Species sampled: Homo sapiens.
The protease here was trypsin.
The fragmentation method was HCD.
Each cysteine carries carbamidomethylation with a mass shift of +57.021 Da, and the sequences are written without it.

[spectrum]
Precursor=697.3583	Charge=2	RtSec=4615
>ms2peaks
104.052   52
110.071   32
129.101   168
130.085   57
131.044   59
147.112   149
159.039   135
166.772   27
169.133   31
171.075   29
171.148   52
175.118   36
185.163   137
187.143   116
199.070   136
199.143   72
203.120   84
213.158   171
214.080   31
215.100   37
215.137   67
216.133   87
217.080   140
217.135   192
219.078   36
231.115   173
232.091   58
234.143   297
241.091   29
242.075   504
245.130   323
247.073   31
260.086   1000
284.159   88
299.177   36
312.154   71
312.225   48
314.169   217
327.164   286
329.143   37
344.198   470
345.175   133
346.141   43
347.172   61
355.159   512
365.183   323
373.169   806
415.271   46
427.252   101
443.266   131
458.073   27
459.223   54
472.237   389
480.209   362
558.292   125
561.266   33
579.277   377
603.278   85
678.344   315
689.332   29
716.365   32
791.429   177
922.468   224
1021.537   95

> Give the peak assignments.
147.112 y1, 234.143 y2, 365.183 y3, 480.209 y4, 579.277 y5, 678.344 y6, 791.429 y7, 922.468 y8, 1021.537 y9, 159.039 b1, 260.086 b2, 373.169 b3, 472.237 b4, 603.278 b5, 716.365 b6, 129.101 y1-H2O, 130.085 y1-NH3, 216.133 y2-H2O, 347.172 y3-H2O, 561.266 y5-H2O, 242.075 b2-H2O, 355.159 b3-H2O, 131.044 a1, 232.091 a2, 345.175 a3, 171.148 int(VV-CO), 185.163 int(LV-CO), 187.143 int(TL-CO), 199.143 int(VV), 203.120 int(VM-CO), 213.158 int(LV), 215.100 int(VD), 215.137 int(TL), 217.135 int(ML-CO), 219.078 int(MS), 231.115 int(VM), 245.130 int(ML), 247.073 int(DM), 312.225 int(LVV), 314.169 int(VVD), 344.198 int(LVM), 346.141 int(VDM), 427.252 int(LVVD), 443.266 int(VMLV), 104.052 imm M

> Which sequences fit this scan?
[+43.0058]-DTLVMLVVDMSK
Est. probability: 99%

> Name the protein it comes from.
Cytoplasmic dynein 1 light intermediate chain 1 (DYNC1LI1, Q9Y6G9), residues 143 to 154.

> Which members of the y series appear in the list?
y1, y2, y3, y4, y5, y6, y7, y8 and y9.